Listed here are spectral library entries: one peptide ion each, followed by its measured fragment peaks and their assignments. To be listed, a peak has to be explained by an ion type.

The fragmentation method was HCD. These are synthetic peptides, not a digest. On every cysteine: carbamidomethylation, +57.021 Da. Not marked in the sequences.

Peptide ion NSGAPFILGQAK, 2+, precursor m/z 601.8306
120.080 1 imm(F)
147.113 1 y1
174.087 8 a2
184.072 3 b2-H2O
201.123 1 y2-NH3
202.082 25 b2
216.098 2 internal SGA
218.150 2 y2
241.093 5 b3-H2O
242.076 2 b3-NH3
245.128 2 internal PF
259.104 37 b3
302.146 5 a4
312.130 6 b4-H2O
313.113 4 b4-NH3
330.141 26 b4
358.214 2 internal PFI
403.230 9 y4
437.263 28 y8++
472.783 2 y9++
516.314 8 y5
592.827 4 prec-H2O++
593.320 4 prec-NH3++
629.400 5 y6
656.376 2 internal PFILGQ
873.520 100 y8
944.558 6 y9
1001.578 18 y10
1088.610 1 y11
ID confidence: 0.99

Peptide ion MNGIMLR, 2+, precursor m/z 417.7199
104.053 11 imm(M)
112.087 4 imm(R-NH3)
143.118 11 internal GI-CO
144.077 5 internal NG-CO
157.108 3 y1-H2O
158.092 18 y1-NH3
171.113 8 internal GI
172.072 23 internal NG
175.119 100 y1
217.137 37 internal IM-CO
218.096 4 a2
229.064 22 b2-NH3
245.132 22 internal IM
246.091 17 b2
271.176 41 y2-NH3
285.156 36 internal NGI
286.084 5 b3-NH3
288.203 29 y2
302.153 17 internal GIM
303.113 16 b3
399.169 9 b4-NH3
402.217 32 y3-NH3
532.328 17 y4
572.324 5 y5-NH3
589.349 93 y5
686.366 48 y6-NH3
703.392 82 y6
ID confidence: 0.98

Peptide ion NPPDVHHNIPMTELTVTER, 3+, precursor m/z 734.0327
173.128 100 internal TV-CO
184.108 29 a2
201.105 8 internal PM-CO
201.124 35 internal TV
212.103 22 b2
229.101 11 internal PM
399.188 18 b7++
405.207 10 y3
447.698 14 b8-NH3++
456.212 26 b8++
504.240 12 b9-NH3++
512.752 38 b9++
579.795 19 y10-H2O++
588.801 93 y10++
605.326 34 y5
696.017 27 y18+++
700.314 8 internal PDVHHN
718.410 23 y6
728.360 17 prec-NH3+++
847.455 17 y7
888.961 11 y15++
911.416 14 b8
948.507 37 y8
985.992 8 y17-H2O++
994.997 75 y17++
1007.472 15 b9-NH3
1024.494 35 b9
1079.544 15 y9
1176.594 99 y10
ID confidence: 0.99